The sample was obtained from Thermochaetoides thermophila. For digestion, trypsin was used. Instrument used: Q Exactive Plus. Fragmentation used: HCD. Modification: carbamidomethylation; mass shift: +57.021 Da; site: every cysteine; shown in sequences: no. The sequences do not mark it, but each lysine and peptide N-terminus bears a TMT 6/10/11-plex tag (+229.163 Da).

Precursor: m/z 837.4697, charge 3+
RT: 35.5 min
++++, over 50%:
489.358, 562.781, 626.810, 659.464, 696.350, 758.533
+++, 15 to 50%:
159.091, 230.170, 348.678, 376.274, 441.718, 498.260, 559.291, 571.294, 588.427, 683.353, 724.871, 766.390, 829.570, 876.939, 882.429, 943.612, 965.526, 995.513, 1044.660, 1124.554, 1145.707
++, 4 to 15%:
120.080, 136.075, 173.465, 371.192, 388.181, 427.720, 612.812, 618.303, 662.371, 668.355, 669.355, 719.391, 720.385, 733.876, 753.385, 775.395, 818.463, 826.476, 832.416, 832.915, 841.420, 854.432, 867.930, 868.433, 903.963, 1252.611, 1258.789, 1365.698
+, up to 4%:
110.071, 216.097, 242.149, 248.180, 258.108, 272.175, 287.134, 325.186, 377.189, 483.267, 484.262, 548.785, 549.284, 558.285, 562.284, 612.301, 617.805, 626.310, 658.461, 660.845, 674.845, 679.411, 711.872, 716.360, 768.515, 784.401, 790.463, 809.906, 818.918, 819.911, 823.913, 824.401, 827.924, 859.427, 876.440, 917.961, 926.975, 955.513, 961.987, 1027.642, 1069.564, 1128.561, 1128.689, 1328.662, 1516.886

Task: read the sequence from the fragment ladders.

The precursor m/z of 837.4697 at charge 3+ translates to a neutral mass of 2509.387 Da.

y ladder, read from the C-terminal end, beginning with water plus a proton (19.018):
y1 376.274: +357.256 = K(+229.16)
y2 489.358: +113.084 = L/I
y3 588.427: +99.069 = V
y4 659.464: +71.037 = A
y5 758.533: +99.069 = V
y6 829.570: +71.037 = A
y7 943.612: +114.042 = N
y8 1044.660: +101.048 = T
y9 1145.707: +101.047 = T
y10 1258.789: +113.082 = L/I
From the last y ion to the whole peptide (MH+): 1251.61 = residues left unassigned

Reading the b ions from the N-terminus, with a proton (1.007) as the start:
b ion 559.291: +558.284 = residues left unassigned
b ion 696.350: +137.059 = H
b ion 882.429: +186.079 = W
b ion 995.513: +113.084 = L/I
b ion 1124.554: +129.041 = E
b ion 1252.611: +128.057 = Q
b ion 1365.698: +113.087 = L/I

Putting the steps together: {558.284}HWLEQLTTNAVAVLK. This is not a full sequence. Mass does not tell L from I, so L stands for either.

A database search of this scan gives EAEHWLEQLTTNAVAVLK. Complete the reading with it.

558.284: (+229.16)-EAE, 558.285 by calculation
Calculated mass 2509.395 Da; observed 2509.387 Da.

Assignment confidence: 98%
Interpreted peaks:
376.27	y1
489.36	y2
588.43	y3
659.46	y4
758.53	y5
829.57	y6
943.61	y7
1044.66	y8
1145.71	y9
1258.79	y10
559.29	b3
696.35	b4
348.68	b4++
882.43	b5
441.72	b5++
995.51	b6
498.26	b6++
1124.55	b7
562.78	b7++
1252.61	b8
626.81	b8++
1365.70	b9
683.35	b9++
733.88	b10++
784.40	b11++
841.42	b12++
876.94	b13++
961.99	b15++
1027.64	y8-NH3
1128.69	y9-NH3
617.81	b8-H2O++
674.85	b9-NH3++
724.87	b10-H2O++
775.40	b11-H2O++
832.42	b12-H2O++
832.92	b12-NH3++
867.93	b13-H2O++
868.43	b13-NH3++
917.96	b14-NH3++
668.36	a4
854.43	a5
216.10	int. TN
242.15	int. QL
258.11	int. EQ
287.13	int. TNA
371.19	int. LEQ
388.18	int. TTNA
110.07	immonium H
159.09	immonium W
230.17	whole tag
618.30	b8-H2O++ isotope